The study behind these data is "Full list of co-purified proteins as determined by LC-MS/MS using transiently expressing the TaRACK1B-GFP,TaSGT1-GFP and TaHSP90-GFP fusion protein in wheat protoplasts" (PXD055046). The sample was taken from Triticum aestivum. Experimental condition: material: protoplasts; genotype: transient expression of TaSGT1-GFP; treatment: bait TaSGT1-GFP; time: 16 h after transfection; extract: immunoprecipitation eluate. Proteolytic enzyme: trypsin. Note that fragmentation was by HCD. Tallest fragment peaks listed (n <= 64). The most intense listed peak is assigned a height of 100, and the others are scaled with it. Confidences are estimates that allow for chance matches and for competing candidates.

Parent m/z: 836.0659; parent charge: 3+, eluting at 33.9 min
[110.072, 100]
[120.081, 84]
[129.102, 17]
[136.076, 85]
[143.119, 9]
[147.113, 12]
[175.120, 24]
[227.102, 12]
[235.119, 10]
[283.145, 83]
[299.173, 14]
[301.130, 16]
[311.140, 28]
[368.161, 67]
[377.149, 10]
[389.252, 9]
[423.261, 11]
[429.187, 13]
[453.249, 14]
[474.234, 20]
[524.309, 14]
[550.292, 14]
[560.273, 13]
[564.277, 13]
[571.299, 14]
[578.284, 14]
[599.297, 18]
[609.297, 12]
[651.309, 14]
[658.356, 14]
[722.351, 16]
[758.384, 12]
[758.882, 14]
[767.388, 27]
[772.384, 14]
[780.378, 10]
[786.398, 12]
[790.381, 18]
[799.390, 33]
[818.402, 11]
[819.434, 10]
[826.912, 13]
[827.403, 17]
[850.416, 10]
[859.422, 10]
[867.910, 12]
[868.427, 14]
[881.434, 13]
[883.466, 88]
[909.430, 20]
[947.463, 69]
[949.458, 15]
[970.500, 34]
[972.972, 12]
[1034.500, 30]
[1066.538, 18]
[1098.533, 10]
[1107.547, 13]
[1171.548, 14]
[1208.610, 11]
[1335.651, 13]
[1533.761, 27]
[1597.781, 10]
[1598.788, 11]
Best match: FYGLQYHPEVTHSPQGM[Oxidation]ETLR
Match probability: 0.99
Other possibilities: nothing close
Modifications: oxidation on M17 | Elemental formula: C112H164N30O34S | Calculated mass: 2505.1747 Da | Cleavages seen: 12 of 20 | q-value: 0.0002 | Measured neutral mass: 2505.176 Da | Order not shown by the fragments: F1-Y2, L4-Q5, P8-T11, G16-E18, T19-L20
Fragment ions: 175.120 y1 | 389.252 y3 | 722.351 y6 | 850.416 y7 | 947.463 y8 | 474.234 y8(2+) | 1034.500 y9 | 1171.548 y10 | 1597.781 y14 | 799.390 y14(2+) | 867.910 y15(2+) | 949.458 y16(2+) | 1098.533 y19(2+) | 311.140 b2 | 368.161 b3 | 609.297 b5 | 909.430 b7 | 1335.651 b11 | 780.378 b13(2+) | 658.356 y6-CH4SO | 883.466 y8-CH4SO | 970.500 y9-CH4SO | 1208.610 y11-CH4SO | 767.388 y14-CH4SO(2+) | 790.381 y14-H2O(2+) | 1066.538 y19-CH4SO(2+) | 283.145 a2 | 881.434 a7 | 227.102 internal-PE | 235.119 internal-HP | 299.173 internal-GLQ | 301.130 internal-YH | 429.187 internal-QYH | 564.277 internal-PEVTH | 651.309 internal-PEVTHS | 110.072 imm. H | 120.081 imm. F | 136.076 imm. Y | 1598.788 y14 isotope